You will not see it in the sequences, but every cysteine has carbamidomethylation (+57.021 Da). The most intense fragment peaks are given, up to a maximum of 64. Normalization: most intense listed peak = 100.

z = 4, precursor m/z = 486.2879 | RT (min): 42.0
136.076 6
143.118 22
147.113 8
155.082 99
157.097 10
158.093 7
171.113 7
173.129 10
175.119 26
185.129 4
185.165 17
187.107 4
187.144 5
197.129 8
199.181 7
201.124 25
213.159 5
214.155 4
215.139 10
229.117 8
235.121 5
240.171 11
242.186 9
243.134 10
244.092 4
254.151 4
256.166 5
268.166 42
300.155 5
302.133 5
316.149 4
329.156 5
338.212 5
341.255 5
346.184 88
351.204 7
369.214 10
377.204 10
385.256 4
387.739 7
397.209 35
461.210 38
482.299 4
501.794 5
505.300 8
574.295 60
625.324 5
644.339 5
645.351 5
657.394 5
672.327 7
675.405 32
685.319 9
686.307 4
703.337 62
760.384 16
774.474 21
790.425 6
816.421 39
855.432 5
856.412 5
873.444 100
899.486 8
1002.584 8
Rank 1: GVLKVNETVDIVGIKTEK, probability 90%
Mods: none | Molecular formula: C86H152N22O28 | Theoretical neutral mass: 1941.1146 Da | Precursor mass error: +4.0 ppm | Matched intensity: 13% | Bonds covered: 7 of 17 | Protein match: Elongation factor Tu (tuf, A0ABY6ICY7) | Residues: 237-254 | Species: Streptomyces peucetius
Fragment assignments: 147.113: y1; 377.204: y3; 505.300: y4; 675.405: y6; 774.474: y7; 387.739: y7²⁺; 1002.584: y9; 501.794: y9²⁺; 157.097: b2; 657.394: y6-H2O; 240.171: b5-H2O²⁺; 242.186: a3

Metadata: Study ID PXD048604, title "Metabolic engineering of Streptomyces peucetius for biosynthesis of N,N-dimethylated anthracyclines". Source species: Streptomyces peucetius subsp. caesius. Peptides were produced with trypsin as the protease. The mass spectrometer used was Q Exactive HF, with HCD as the fragmentation method.